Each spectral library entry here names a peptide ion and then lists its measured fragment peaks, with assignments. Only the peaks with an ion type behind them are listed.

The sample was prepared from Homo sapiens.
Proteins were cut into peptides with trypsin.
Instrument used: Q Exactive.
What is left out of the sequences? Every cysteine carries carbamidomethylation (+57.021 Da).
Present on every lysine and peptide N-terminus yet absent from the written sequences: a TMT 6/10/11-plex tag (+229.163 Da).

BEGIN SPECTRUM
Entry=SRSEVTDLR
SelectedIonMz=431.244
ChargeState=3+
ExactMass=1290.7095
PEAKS
112.087	13 "imm(R-NH3)";
157.108	4 "y1-H2O";
158.092	24 "y1-NH3";
175.119	70 "y1";
183.112	4 "int. VT-H2O";
201.123	4 "int. VT";
217.081	6 "int. SE";
230.170	32 "cleaved tag";
237.156	5 "b2(2+)";
271.176	13 "y2-NH3";
288.202	100 "y2";
317.202	5 "b1";
345.192	16 "b4(2+)";
403.230	3 "y3";
436.246	3 "b6-H2O(2+)";
445.252	4 "b6(2+)";
456.278	9 "b2-NH3";
502.763	21 "b7(2+)";
504.276	10 "y4";
603.345	7 "y5";
672.350	21 "b4-NH3";
771.419	3 "b5-NH3"
END SPECTRUM
Confidence in the match: high

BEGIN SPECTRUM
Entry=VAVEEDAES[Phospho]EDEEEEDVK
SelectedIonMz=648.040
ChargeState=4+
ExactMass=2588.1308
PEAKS
227.066	9 "int. ED-H2O";
230.169	33 "cleaved tag";
241.080	24 "int. EE-H2O";
245.076	10 "int. ED";
259.091	8 "int. EE";
301.242	7 "a1";
329.237	15 "b1";
376.274	100 "y1";
400.274	40 "b2";
471.348	7 "a3";
475.342	32 "y2";
499.341	37 "b3";
590.370	17 "y3";
600.390	5 "a4";
628.384	32 "b4";
719.414	13 "y4";
757.426	10 "b5";
848.457	6 "y5";
872.452	42 "b6";
943.491	16 "b7"
END SPECTRUM
Confidence in the match: high